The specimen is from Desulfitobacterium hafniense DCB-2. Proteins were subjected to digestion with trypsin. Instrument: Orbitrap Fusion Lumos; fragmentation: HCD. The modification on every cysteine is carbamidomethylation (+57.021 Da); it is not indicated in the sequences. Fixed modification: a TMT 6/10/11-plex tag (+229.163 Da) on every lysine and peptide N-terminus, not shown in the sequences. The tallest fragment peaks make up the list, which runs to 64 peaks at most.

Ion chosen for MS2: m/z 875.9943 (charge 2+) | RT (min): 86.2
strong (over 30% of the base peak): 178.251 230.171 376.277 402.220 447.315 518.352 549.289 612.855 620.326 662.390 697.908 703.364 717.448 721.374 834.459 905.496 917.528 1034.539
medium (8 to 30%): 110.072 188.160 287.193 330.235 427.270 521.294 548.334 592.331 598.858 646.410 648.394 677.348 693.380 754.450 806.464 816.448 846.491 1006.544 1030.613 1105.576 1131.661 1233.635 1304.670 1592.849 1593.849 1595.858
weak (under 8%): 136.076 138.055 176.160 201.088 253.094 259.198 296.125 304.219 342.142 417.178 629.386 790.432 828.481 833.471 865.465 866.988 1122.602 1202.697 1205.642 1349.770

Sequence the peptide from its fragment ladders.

For precursor m/z 875.9943 and charge 2+: neutral mass 1749.974 Da.

y fragments, read from the C-terminus, starting with one water and one proton (19.018):
y1 376.277: +357.259 = K(+229.16)
y2 447.315: +71.038 = A
y3 518.352: +71.037 = A
y4 646.410: +128.058 = Q
y5 717.448: +71.038 = A
y6 846.491: +129.043 = E
y7 917.528: +71.037 = A
y8 1030.613: +113.085 = L/I
y9 1131.661: +101.048 = T
y10 1202.697: +71.036 = A
y11 1349.770: +147.073 = F
From: last y ion; to: whole peptide (MH+); difference: 401.21 = perhaps D + G, after taking off the terminal +229.16 (order unknown)

b ladder, starting at 1.007 for a proton, read from the N-terminus:
b1 287.193: +286.186 = G with the terminal +229.16
b2 402.220: +115.027 = D
b3 549.289: +147.069 = F
b4 620.326: +71.037 = A
b5 721.374: +101.048 = T
b6 834.459: +113.085 = L/I
b7 905.496: +71.037 = A
b8 1034.539: +129.043 = E
b9 1105.576: +71.037 = A
b10 1233.635: +128.059 = Q
b11 1304.670: +71.035 = A
From the final b ion to the full peptide (MH+, water subtracted): 428.30 = perhaps A + K(+229.16) (order unknown)

Spectrum assigned to GDFATIAEAQAAK (calc. 1749.967 Da). The steps do not tell L from I, so the letters chosen there are not shown by the ladders.

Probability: 0.99
Annotation: 201.088 (int AE), 230.171 (whole tag), 259.198 (a1), 287.193 (b1), 376.277 (y1), 402.220 (b2), 447.315 (y2), 518.352 (y3), 521.294 (a3), 549.289 (b3), 592.331 (a4), 620.326 (b4), 629.386 (y4-NH3), 646.410 (y4), 693.380 (a5), 703.364 (b5-H2O), 717.448 (y5), 721.374 (b5), 806.464 (a6), 816.448 (b6-H2O), 828.481 (y6-H2O), 834.459 (b6), 846.491 (y6), 866.988 (prec-H2O(2+)), 905.496 (b7), 917.528 (y7), 1006.544 (a8), 1030.613 (y8), 1034.539 (b8), 1105.576 (b9), 1131.661 (y9), 1202.697 (y10), 1205.642 (a10), 1233.635 (b10), 1304.670 (b11), 1349.770 (y11)